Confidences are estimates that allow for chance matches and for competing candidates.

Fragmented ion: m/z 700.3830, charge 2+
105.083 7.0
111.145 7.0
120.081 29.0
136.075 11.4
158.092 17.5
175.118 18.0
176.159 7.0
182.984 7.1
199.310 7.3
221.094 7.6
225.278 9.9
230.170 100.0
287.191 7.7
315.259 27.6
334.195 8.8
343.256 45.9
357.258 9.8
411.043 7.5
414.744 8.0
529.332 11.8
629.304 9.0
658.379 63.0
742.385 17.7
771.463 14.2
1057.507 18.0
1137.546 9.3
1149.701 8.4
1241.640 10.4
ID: [+229.1629]-LWEIYSFGR
Reliability: confident
Other possibilities: none
Elemental formula: C65[13C]4H99N14[15N]O16
Monoisotopic mass: 1398.7499 Da
Precursor mass error: +1.1 ppm
Matched intensity: 76%
Bond coverage: 5 of 8
Protein match: Tyrosine-protein kinase CSK (CSK, P41240)
Protein positions: 376-384
Protein's organism: Homo sapiens
Termini: one end was not made by the enzyme
Peak assignments: Imm-F at 120.08, Imm-Y at 136.08, y1-NH3 at 158.09, y1 at 175.12, cleaved tag at 230.17, a1 at 315.26, b1 at 343.26, b2 at 529.33, y5 at 629.30, b3 at 658.38, y6 at 742.39, b4 at 771.46, y8 at 1057.51

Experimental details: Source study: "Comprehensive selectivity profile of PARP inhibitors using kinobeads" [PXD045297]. The sample derives from Homo sapiens. The sample: material: lysate mix of HEK293, K-562, HepG2 cells and placenta; method: kinobeads pull-down, TMT labelled. Protein cleavage by trypsin.